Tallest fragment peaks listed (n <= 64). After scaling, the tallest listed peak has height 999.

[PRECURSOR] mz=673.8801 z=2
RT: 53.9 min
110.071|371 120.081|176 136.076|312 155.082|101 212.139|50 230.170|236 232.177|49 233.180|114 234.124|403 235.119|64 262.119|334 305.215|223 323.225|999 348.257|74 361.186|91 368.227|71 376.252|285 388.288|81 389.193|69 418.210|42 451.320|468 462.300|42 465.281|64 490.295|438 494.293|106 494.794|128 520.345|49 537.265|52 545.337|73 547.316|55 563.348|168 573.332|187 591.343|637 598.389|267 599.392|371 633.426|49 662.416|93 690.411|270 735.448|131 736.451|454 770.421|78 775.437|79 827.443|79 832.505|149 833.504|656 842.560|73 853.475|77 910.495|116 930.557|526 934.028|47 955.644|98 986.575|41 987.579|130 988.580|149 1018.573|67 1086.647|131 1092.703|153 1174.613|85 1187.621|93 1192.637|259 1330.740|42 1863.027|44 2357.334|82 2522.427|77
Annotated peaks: 451.320 (y1), 234.124 (a2), 110.071 (imm. H), 262.119 (b2), 598.389 (y2), 305.215 (tag ion), 120.081 (imm. F), 832.505 (y4), 735.448 (y3), 361.186 (b3), 389.193 (int(GPPH)), 465.281 (y5++), 418.210 (b4), 986.575 (y6)
Rank 1: NFVGPPHFK(tmtpro)
Probability: 0.99
Modifications: a TMTpro tag on K9 | Calculated monoisotopic mass: 1345.7467 Da | Explained intensity: 24% | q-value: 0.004 | Species: Rattus norvegicus | Neutral mass: 1345.746 Da

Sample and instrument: The sample was taken from Rattus norvegicus. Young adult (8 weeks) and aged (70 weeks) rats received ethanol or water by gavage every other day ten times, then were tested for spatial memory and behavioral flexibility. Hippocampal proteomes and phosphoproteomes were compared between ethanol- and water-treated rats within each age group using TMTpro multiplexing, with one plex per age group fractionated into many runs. Sample details: material: hippocampus; time: young adult (8 weeks old at start); tmt mix: ethanol gavage and water gavage rats; fraction: 5. The digesting enzyme was trypsin. The spectra were recorded on Q Exactive HF.